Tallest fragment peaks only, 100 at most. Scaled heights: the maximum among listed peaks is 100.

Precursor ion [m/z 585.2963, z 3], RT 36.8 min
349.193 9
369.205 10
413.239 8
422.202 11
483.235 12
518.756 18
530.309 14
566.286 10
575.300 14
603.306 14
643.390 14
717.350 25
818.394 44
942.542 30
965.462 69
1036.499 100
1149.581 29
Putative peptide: EVATGFIAFTNSFHGR
Certainty: 90%
Modifications: none; Molecular formula: C80H116N22O23; Theoretical neutral mass: 1752.8584 Da; Order not fixed by the main ion series: E1-F6, S12-F13, H14-R16
Fragment matches: 369.205 (y3), 603.306 (y5), 717.350 (y6), 818.394 (y7), 965.462 (y8), 483.235 (y8^2), 1036.499 (y9), 518.756 (y9^2), 1149.581 (y10), 575.300 (y10^2), 566.286 (y10-H2O^2)

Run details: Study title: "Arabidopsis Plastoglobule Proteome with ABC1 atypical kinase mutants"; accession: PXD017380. Sampled organism(s): Arabidopsis thaliana. Sample conditions: strain: Col-0; time: 2.5 weeks growth; medium: soil, 16 hour photoperiod. The digesting enzyme was trypsin. Which instrument? Q Exactive.